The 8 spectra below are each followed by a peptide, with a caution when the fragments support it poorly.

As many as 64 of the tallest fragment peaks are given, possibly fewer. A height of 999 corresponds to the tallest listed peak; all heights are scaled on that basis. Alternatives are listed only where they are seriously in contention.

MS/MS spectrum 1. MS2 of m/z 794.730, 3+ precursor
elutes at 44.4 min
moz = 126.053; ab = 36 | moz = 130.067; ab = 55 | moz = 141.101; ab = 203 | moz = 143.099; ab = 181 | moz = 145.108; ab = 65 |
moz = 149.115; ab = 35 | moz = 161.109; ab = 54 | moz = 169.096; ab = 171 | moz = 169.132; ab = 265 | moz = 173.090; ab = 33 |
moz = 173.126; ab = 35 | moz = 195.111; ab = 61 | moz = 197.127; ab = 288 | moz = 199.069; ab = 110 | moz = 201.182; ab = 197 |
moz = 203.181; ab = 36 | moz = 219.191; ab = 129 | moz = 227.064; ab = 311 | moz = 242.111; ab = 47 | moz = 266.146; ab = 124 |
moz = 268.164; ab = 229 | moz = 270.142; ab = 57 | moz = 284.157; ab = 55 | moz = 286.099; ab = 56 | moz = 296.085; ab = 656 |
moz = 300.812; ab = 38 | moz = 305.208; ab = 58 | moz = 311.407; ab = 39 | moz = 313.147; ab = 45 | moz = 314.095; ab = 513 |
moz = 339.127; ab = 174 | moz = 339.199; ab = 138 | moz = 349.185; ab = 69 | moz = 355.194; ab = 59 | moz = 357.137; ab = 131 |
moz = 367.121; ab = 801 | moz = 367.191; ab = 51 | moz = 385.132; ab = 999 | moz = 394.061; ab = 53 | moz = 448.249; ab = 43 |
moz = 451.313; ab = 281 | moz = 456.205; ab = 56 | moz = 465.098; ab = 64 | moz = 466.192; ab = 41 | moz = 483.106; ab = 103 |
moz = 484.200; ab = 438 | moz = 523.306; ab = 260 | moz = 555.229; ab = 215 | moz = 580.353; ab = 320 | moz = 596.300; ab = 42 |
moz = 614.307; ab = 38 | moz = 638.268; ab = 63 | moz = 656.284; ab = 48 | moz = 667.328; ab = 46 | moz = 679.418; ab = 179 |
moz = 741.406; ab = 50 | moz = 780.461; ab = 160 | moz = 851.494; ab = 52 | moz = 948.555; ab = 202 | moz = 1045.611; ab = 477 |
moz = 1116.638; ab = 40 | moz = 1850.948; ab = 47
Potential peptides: {"(+42.01)-S(+79.97)DSAVATSASPVAAPPATVEK(+304.21)": "90%", "(+42.01)-SDS(+79.97)AVATSASPVAAPPATVEK(+304.21)": "10%"}
The peaks do not settle the modification site.
Modified residues: acetylation on the N-terminus, phosphorylation on S1 and an iTRAQ 8-plex tag on K21
Calculated monoisotopic mass: 2381.1670 Da
Intensity explained: 65%
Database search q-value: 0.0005
Identified fragments, taking the likeliest candidate:
141.101 int. AP-CO
169.096 int. AP
169.132 int. PV-CO
173.090 int. AT
195.111 int. PP
197.127 int. PV
227.064 b2-H3PO4
266.146 int. APP
268.164 int. PVA
270.142 int. PAT
284.157 int. SPV
305.208 intact tag
314.095 b3-H3PO4
339.199 int. PVAA
355.194 int. ASPV
367.191 int. PPAT
385.132 b4-H3PO4
394.061 b3-H2O
451.313 y1
465.098 b4-H2O
483.106 b4
484.200 b5-H3PO4
523.306 y7++
555.229 b6-H3PO4
580.353 y2
656.284 b7-H3PO4
679.418 y3
780.461 y4
948.555 y6
1045.611 y7
1116.638 y8

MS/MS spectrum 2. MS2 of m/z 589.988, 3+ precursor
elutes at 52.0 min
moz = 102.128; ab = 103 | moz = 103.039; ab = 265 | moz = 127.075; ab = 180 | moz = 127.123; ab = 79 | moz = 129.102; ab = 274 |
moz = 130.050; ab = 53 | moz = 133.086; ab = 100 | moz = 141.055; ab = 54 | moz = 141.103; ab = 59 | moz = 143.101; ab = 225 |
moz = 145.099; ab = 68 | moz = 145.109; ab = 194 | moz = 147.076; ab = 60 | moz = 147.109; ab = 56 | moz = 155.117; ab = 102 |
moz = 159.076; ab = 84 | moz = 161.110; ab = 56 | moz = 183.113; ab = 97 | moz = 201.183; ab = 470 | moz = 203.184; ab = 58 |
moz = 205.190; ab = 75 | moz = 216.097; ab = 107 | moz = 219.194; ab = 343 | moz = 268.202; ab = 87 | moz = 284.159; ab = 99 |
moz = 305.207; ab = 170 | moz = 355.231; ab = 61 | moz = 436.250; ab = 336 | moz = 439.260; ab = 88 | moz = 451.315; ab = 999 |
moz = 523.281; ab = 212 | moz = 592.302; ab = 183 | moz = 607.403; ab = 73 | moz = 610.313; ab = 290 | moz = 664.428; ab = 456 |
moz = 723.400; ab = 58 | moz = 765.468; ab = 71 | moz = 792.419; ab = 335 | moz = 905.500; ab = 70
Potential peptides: {"(+304.21)-MSSLS(+79.97)LTGGVK(+304.21)": "98%"}
Modified residues: an iTRAQ 8-plex tag on the N-terminus, phosphorylation on S5 and an iTRAQ 8-plex tag on K11
Calculated monoisotopic mass: 1766.9463 Da
Intensity explained: 48%
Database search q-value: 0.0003
Identified fragments:
159.076 int. TG
216.097 int. TGG
436.250 b1
451.315 y1
523.281 b2
592.302 b3-H2O
607.403 y3
610.313 b3
664.428 y4
723.400 b4
765.468 y5
792.419 b5-H3PO4
905.500 b6-H3PO4

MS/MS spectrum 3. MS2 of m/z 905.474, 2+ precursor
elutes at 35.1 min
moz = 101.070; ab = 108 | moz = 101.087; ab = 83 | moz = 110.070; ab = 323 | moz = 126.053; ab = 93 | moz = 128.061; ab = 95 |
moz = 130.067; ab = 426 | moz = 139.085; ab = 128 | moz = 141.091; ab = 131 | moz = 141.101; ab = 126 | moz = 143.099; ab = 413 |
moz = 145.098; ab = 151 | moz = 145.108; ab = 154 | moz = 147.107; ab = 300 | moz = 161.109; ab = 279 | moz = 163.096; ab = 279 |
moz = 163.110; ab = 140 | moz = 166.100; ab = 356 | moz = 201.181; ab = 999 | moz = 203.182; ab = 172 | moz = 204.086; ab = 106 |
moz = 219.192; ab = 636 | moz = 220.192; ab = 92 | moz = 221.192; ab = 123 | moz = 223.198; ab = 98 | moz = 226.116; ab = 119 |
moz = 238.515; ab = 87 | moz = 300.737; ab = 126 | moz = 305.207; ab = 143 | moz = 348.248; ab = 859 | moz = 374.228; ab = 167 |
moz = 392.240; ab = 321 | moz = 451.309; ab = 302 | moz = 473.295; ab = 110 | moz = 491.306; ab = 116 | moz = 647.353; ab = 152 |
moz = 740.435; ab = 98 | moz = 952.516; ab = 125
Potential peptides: {"(+304.21)-SVS(+79.97)SLPDSTTK(+304.21)": "50%", "(+304.21)-SVSS(+79.97)LPDSTTK(+304.21)": "30%", "(+304.21)-S(+79.97)VSSLPDSTTK(+304.21)": "5%"}
The peaks do not settle the modification site.
Identified fragments, taking the likeliest candidate:
392.240 b1
473.295 b2-H2O
491.306 b2
740.435 y4
952.516 y6

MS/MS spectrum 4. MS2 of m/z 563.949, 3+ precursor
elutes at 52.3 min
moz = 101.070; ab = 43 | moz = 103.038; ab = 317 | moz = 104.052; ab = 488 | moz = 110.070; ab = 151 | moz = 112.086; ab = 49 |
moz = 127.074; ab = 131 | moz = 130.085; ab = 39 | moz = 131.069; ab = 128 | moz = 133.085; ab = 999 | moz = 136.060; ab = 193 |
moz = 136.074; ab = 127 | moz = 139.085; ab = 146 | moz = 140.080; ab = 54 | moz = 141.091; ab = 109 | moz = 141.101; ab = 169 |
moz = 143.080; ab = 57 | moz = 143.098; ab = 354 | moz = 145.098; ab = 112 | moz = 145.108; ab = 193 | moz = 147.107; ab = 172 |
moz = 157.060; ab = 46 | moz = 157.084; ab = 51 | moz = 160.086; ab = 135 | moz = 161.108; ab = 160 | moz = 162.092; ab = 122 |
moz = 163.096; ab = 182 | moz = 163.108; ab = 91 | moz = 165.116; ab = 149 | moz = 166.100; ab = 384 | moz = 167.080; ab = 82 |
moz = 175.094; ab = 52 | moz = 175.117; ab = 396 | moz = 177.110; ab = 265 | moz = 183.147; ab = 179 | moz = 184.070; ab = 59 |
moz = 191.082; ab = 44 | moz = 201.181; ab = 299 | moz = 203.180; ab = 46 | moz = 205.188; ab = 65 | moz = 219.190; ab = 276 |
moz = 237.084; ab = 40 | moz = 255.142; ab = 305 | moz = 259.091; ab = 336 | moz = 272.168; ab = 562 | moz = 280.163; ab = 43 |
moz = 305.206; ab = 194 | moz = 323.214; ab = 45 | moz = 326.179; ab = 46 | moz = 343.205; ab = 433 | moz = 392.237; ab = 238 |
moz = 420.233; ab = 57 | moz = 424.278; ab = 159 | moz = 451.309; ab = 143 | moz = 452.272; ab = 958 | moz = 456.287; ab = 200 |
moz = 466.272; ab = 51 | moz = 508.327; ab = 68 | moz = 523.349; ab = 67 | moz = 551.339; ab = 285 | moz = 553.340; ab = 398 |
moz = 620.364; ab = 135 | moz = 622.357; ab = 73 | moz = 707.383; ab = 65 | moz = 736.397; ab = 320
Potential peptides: {"(+304.21)-FVSSMNS(+79.97)PLAPR": "95%"}
Modified residues: an iTRAQ 8-plex tag on the N-terminus and phosphorylation on S7
Calculated monoisotopic mass: 1688.8264 Da
Intensity explained: 42%
Identified fragments:
104.052 immonium M
112.086 immonium R-NH3
175.117 y1
255.142 y2-NH3
272.168 y2
305.206 intact tag
326.179 y3-NH3
343.205 y3
424.278 a1
452.272 b1
456.287 y4
523.349 a2
551.339 b2
553.340 y5
620.364 b3-H2O
622.357 y6-H3PO4
707.383 b4-H2O
736.397 y7-H3PO4

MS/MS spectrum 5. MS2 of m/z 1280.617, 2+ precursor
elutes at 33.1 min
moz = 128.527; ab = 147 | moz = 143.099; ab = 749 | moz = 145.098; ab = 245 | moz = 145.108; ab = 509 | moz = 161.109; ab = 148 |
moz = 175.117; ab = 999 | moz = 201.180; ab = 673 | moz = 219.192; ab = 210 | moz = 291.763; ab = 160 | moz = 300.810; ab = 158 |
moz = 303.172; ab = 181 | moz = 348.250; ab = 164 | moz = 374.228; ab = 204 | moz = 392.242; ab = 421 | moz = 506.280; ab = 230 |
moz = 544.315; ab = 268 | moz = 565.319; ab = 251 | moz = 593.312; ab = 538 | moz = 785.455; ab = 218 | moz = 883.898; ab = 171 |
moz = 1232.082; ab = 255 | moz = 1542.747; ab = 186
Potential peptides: {"(+304.21)-SNSLS(+79.97)QSQSQSQEQLQLQR": "30%", "(+304.21)-SNSLSQS(+79.97)QSQSQEQLQLQR": "20%", "(+304.21)-SNSLSQSQS(+79.97)QSQEQLQLQR": "15%", "(+304.21)-SNSLSQSQSQS(+79.97)QEQLQLQR": "15%"}
The peaks do not settle the modification site.
Identified fragments, taking the likeliest candidate:
175.117 y1
303.172 y2
392.242 b1
506.280 b2
544.315 y4
565.319 a3
593.312 b3
785.455 y6
1542.747 y13-NH3

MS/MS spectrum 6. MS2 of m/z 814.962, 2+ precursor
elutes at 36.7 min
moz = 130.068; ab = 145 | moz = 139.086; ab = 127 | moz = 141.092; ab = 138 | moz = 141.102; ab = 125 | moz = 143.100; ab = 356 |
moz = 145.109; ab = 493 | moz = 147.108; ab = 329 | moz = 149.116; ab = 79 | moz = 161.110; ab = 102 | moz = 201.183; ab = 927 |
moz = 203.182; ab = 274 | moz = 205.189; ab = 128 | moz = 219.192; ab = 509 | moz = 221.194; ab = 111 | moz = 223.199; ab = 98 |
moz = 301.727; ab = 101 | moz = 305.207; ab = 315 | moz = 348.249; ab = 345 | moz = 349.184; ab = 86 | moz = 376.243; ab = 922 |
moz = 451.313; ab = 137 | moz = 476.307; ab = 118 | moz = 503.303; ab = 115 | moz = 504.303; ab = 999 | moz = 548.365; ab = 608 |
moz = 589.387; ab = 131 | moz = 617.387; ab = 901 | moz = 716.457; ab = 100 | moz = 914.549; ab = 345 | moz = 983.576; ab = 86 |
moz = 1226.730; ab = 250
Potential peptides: {"(+304.21)-AQLPTVS(+79.97)PK(+304.21)": "95%"}
Modified residues: an iTRAQ 8-plex tag on the N-terminus, phosphorylation on S7 and an iTRAQ 8-plex tag on K9
Calculated monoisotopic mass: 1627.9160 Da
Intensity explained: 53%
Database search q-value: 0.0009
Identified fragments:
305.207 intact tag
348.249 a1
376.243 b1
451.313 y1
476.307 a2
504.303 b2
548.365 y2
589.387 a3
617.387 b3
716.457 y4-H3PO4
914.549 b6
983.576 b7-H3PO4

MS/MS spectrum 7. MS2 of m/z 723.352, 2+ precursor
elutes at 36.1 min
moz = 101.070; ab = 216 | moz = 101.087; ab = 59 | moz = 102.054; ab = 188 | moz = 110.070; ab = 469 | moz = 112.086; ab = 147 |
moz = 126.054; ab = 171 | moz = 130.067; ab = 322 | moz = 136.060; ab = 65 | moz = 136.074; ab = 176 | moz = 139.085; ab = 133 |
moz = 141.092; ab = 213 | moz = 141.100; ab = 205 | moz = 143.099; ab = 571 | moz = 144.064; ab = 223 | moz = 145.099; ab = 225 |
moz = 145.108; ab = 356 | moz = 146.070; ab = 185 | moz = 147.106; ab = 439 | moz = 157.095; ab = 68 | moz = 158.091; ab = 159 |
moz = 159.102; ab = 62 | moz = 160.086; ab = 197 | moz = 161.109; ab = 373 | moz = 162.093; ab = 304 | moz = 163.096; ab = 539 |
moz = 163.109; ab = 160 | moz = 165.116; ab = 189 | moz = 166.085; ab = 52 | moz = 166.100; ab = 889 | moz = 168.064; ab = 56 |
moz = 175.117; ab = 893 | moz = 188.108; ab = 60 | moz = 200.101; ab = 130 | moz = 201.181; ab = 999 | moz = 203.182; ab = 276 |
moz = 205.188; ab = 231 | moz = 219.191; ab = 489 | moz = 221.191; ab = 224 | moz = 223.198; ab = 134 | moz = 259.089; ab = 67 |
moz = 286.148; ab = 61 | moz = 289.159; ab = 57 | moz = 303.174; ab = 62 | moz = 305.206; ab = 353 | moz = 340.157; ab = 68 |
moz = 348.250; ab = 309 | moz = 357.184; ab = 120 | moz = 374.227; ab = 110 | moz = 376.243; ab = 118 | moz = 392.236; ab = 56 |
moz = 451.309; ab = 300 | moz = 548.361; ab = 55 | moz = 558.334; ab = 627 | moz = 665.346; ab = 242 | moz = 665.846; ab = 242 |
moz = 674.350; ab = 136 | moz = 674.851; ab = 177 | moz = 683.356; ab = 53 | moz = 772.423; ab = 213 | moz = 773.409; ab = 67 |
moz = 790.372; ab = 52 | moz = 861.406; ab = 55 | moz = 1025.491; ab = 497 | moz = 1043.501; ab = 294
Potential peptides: {"(+304.21)-S(+79.97)SDVDALAQR": "75%", "(+304.21)-SS(+79.97)DVDALAQR": "15%"}
The peaks do not settle the modification site.
Identified fragments, taking the likeliest candidate:
101.070 immonium Q
112.086 immonium R-NH3
158.091 y1-NH3
175.117 y1
286.148 y2-NH3
303.174 y2
357.184 y3-NH3
558.334 y5
674.350 precursor-H3PO4++
674.851 precursor-H3PO4++ 13C
772.423 y7

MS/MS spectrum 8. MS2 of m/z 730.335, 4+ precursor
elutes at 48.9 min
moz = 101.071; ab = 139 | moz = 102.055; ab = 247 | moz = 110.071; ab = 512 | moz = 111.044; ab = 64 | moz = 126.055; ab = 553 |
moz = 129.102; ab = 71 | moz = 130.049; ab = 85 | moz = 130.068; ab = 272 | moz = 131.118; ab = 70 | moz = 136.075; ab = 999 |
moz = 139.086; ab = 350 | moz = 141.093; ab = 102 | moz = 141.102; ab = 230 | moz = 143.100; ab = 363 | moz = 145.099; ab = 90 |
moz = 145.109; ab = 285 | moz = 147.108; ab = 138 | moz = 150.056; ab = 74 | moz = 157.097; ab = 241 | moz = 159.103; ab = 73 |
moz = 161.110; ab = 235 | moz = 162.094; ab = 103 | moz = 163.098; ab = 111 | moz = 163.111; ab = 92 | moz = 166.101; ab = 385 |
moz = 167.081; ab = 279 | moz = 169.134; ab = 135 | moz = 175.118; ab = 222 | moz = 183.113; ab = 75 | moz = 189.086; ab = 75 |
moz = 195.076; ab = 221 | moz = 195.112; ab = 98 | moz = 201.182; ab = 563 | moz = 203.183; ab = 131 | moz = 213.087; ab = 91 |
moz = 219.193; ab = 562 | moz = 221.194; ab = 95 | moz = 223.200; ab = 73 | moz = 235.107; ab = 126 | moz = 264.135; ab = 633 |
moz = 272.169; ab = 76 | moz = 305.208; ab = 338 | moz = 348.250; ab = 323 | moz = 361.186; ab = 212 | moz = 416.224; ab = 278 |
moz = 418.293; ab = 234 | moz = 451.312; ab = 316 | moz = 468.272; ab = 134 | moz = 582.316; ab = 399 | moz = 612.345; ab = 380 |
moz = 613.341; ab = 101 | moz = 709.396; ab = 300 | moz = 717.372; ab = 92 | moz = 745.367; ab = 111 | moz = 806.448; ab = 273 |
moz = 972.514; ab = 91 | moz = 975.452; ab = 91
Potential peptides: {"(+304.21)-YNYNDTETDFSPPPS(+79.97)PPPVPSGR": "55%", "(+304.21)-YNY(+79.97)NDTETDFSPPPSPPPVPSGR": "20%", "(+304.21)-YNYNDTETDFS(+79.97)PPPSPPPVPSGR": "10%"}
The peaks do not settle the modification site.
Identified fragments, taking the likeliest candidate:
102.055 immonium E
136.075 immonium Y
175.118 y1
305.208 intact tag
416.224 y4
468.272 b1
582.316 b2
612.345 y6
709.396 y7
806.448 y8
972.514 y10-H3PO4

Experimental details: The sample derives from Drosophila melanogaster. The study asks how Wolbachia (wMel) infection changes the phosphoproteome of the male reproductive system of Drosophila melanogaster, in relation to spermatogenesis. Male reproductive systems from Wolbachia-infected flies and uninfected (Wolbachia-free) flies were compared in three biological replicates each using iTRAQ labelling and phosphopeptide enrichment. Male reproductive systems (testis, accessory gland, ejaculatory duct and bulb) dissected; proteins extracted, digested, iTRAQ-labelled, phosphopeptides enriched with TiO2; LC-MS/MS on Q Exactive HF. Protein digestion was performed with trypsin. Precursors were fragmented using HCD; instrument: Q Exactive HF.